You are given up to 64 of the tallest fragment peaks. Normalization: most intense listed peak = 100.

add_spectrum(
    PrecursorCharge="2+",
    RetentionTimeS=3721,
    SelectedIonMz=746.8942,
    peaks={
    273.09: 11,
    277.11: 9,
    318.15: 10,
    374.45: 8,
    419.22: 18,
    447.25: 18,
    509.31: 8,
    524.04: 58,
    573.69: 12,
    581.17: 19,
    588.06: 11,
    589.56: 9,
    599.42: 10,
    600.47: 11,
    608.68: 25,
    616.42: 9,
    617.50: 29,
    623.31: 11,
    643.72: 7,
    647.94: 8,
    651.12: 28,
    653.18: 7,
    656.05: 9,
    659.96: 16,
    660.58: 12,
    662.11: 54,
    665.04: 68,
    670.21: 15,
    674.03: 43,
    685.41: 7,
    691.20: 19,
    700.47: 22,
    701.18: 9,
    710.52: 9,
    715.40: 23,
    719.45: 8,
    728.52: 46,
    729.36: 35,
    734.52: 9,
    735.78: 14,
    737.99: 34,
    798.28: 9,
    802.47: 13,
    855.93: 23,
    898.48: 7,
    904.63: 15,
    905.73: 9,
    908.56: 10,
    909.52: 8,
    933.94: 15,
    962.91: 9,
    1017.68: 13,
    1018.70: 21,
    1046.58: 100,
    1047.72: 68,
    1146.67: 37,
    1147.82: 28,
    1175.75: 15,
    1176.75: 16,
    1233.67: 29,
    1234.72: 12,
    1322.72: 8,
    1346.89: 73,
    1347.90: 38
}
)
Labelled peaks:
802.47,y7
1046.58,y9 +PF
524.04,y9++
1175.75,y10 +E
1322.72,y11 +F
662.11,y11++
318.15,b3 +GIF
447.25,b4 +E
904.63,b8
1017.68,b9 +I
509.31,b9++
1146.67,b10 +E
1233.67,b11 +S
617.50,b11++
1346.89,b12 +I
674.03,b12++
419.22,a4
737.99,precursor-H2O++
905.73,b8 M+1
1047.72,y9 M+1
1147.82,b10 M+1
1234.72,b11 M+1
1347.90,b12 M+1
Top hit: GIFEPFGRIESIQ
Reliability: near certain, 99%
Elemental formula: C69H105N17O20 | Monoisotopic mass: 1491.7722 Da | Precursor mass error: +1.1 ppm | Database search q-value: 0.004 | Organism: Homo sapiens | Observed mass: 1491.774 Da | Specificity: one end was not made by the enzyme | Stretches of unproven order: G1-I2, P5-F6, G7-R8

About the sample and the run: This sample is of Homo sapiens origin. The proteins underwent trypsin digestion. Acquired on LTQ Orbitrap Velos with CID. Fragments were measured at unit resolution, so match them within 0.5 m/z.